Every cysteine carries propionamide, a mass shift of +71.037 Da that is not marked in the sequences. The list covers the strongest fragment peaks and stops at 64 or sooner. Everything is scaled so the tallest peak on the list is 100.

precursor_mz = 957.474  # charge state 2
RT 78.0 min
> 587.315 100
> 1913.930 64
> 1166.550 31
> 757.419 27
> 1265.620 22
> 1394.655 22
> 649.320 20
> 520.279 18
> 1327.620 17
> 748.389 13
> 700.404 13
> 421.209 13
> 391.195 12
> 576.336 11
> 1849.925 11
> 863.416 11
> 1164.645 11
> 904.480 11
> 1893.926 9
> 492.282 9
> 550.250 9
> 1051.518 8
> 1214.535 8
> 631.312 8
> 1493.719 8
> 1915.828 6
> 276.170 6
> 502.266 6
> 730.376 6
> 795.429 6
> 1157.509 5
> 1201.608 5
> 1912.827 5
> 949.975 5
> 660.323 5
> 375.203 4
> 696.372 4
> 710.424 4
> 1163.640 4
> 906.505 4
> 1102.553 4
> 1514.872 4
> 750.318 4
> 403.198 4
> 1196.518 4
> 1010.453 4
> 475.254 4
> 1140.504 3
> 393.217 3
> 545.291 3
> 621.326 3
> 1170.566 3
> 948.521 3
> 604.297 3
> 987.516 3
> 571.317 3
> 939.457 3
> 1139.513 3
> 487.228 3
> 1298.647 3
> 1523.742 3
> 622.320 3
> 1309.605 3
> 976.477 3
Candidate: VGTYVEVDM(+15.99)FGLPVDTR, 99%
PTMs: oxidation on M9; Calculated mass: 1912.9241 Da; Intensity explained: 76%; Bond coverage: 11 of 16; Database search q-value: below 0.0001; Observed mass: 1912.933 Da; Residues the ladder does not order: V1-Y4, P13-V14, T16-R17
Peak annotations:
- y2, 276.170
- y3, 391.195
- y5, 587.315
- y6, 700.404
- y7, 757.419
- y8, 904.480
- y9, 1051.518
- y10, 1166.550
- y11, 1265.620
- y12, 1394.655
- y13, 1493.719
- b4, 421.209
- b5, 520.279
- b6, 649.320
- b7, 748.389
- b8, 863.416
- b9, 1010.453
- b10, 1157.509
- b11, 1214.535
- b12, 1327.620
- b14, 1523.742
- y10-CH4SO, 1102.553
- b4-H2O, 403.198
- b5-H2O, 502.266
- b6-H2O, 631.312
- b7-H2O, 730.376
- b10-H2O, 1139.513
- b11-H2O, 1196.518
- b12-H2O, 1309.605
- a5, 492.282
- a6, 621.326
- parent, 1913.930

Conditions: Sample species: Homo sapiens. Recorded for this sample: material: cerebral cortex; clinical group: chronic traumatic encephalopathy; extract: sarkosyl-insoluble fraction. Digestion of the proteins employed trypsin. Data were collected on timsTOF Pro.